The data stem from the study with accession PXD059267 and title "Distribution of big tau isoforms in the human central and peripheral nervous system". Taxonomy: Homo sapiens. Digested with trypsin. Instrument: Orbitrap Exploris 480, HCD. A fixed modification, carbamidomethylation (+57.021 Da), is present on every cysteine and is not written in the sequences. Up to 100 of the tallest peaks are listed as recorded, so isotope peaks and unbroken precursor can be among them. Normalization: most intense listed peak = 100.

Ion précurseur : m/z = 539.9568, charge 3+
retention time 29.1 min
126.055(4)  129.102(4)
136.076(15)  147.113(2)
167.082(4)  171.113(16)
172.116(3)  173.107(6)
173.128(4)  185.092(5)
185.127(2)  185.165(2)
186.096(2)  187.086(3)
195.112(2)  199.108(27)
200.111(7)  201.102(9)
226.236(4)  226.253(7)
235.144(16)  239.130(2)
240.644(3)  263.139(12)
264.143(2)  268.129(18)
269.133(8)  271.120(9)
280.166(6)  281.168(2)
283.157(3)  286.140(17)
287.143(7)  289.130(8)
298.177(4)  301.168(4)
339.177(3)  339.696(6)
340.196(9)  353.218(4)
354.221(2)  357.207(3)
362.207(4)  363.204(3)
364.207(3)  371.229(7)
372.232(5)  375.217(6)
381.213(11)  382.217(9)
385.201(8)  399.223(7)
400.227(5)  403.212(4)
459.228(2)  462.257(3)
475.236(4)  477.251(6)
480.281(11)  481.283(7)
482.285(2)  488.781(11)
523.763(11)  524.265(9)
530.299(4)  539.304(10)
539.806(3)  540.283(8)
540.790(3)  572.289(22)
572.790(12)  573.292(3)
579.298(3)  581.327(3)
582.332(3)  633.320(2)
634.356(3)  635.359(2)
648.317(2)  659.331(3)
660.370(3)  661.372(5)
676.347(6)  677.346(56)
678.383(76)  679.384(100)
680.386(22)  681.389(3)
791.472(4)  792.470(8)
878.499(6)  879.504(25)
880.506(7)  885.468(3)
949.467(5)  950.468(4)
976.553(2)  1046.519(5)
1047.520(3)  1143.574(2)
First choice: VYVLPPPAEEM(+15.99)TKK [0.60]; or VYVLPPP(+15.99)AEEMTKK [0.15]; or something else [0.25]
These differ only in where the modification sits.
Ion assignments (best match): 129.10 y1-H2O | 136.08 imm Y | 147.11 y1 | 235.14 a2 | 263.14 b2 | 264.14 b2 isotope | 362.21 b3 | 475.24 y8^2 | 523.76 y9^2 | 524.27 y9^2 isotope | 572.29 y10^2 | 572.79 y10^2 isotope | 573.29 y10^2 2nd isotope | 885.47 y8-CH4SO | 949.47 y8 | 950.47 y8 isotope | 1046.52 y9 | 1047.52 y9 isotope | 1143.57 y10